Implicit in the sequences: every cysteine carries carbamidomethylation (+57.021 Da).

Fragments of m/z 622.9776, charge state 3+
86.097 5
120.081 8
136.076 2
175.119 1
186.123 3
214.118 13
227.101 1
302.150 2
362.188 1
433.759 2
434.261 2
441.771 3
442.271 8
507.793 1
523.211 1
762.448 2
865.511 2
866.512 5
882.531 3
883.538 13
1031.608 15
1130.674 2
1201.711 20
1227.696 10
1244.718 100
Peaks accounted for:
m/z 175.119: y1 +R
m/z 523.211: y4 +GCM
m/z 762.448: b7
m/z 86.097: Imm-L/I
Leading candidate: ALDVHLIPEVQEGCMR
Probability correct: 60%

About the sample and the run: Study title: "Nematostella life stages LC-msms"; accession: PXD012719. The sample comes from Nematostella vectensis. Cleaved with trypsin. The data come from Q Exactive. Fragment peaks have been charge-reduced to 1+ wherever their charge could be determined.